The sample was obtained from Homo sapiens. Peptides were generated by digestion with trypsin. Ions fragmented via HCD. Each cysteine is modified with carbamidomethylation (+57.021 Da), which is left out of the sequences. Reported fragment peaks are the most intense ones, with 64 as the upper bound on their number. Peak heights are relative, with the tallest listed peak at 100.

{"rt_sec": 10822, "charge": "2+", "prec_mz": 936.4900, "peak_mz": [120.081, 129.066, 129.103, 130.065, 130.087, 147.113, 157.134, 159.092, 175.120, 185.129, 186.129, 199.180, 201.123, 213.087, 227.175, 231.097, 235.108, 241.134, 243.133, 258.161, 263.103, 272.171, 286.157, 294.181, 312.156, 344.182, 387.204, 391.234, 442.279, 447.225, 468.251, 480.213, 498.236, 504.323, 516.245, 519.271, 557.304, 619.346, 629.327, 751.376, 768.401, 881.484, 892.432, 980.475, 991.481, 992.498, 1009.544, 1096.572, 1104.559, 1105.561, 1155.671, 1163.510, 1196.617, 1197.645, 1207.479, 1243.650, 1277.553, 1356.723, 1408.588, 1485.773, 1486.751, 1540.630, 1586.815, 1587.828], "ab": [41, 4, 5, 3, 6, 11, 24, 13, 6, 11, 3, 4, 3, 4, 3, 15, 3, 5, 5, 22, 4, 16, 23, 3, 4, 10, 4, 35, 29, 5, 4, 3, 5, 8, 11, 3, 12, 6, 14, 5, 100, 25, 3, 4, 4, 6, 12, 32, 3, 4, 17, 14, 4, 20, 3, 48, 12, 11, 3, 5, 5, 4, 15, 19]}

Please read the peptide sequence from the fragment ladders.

Neutral precursor mass: 1870.965 Da, from m/z 936.4900 at charge 2+.

y series, read from the C-terminus, beginning at water plus a proton (19.018):
y1 175.120: +156.102 = R
y2 272.171: +97.051 = P
y4 442.279: +170.108 = a gap, perhaps A + V, or G + L/I
y5 557.304: +115.025 = a mass that would fit D
y7 768.401: +211.097 = a gap, perhaps N + P
y8 881.484: +113.083 = L/I
y9 1009.544: +128.060 = Q
y10 1096.572: +87.028 = S
y11 1243.650: +147.078 = F
y12 1356.723: +113.073 = L/I
y13 1485.773: +129.050 = E
y14 1586.815: +101.042 = T
Intact peptide (MH+) less the final y ion: 285.16 = a gap, perhaps E + R, or V + W

b ions, from the N-terminus, starting at a proton (1.007):
b2 286.157: +285.150 = a gap, perhaps E + R, or V + W
b3 387.204: +101.047 = T
b4 516.245: +129.041 = E
b5 629.327: +113.082 = L/I
b ion 991.481: +362.154 = a gap of unknown composition
b ion 1104.559: +113.078 = L/I

Result: [gap 285.150]TELFSQL[gap 211.097][gap 115.025][gap 170.108]PR, incomplete where a mass is shown. L is written for L/I.

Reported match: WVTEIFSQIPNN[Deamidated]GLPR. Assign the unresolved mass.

285.150: WV, 285.148 by calculation
211.097: PN, 211.096 by calculation
115.025: N[Deamidated], 115.027 by calculation
170.108: GL, 170.106 by calculation
Its calculated mass is 1870.958 Da, and the precursor gives 1870.965.

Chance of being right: 0.99
Ion assignments:
ion	m/z
immonium F	120.081
immonium W	159.092
y1	175.120
int(VT)	201.123
int(TE-H2O)	213.087
int(TE)	231.097
int(FS)	235.108
int(EI)	243.133
a2	258.161
y2	272.171
b2	286.157
int(TEI)	344.182
b3	387.204
y4	442.279
b4-H2O	498.236
b4	516.245
y5	557.304
b5	629.327
y7-NH3	751.376
y7	768.401
y8	881.484
b8	991.481
y9	1009.544
y10	1096.572
b9	1104.559
b9 isotope	1105.561
y11	1243.650
y12	1356.723
y13	1485.773
y14	1586.815
y14 isotope	1587.828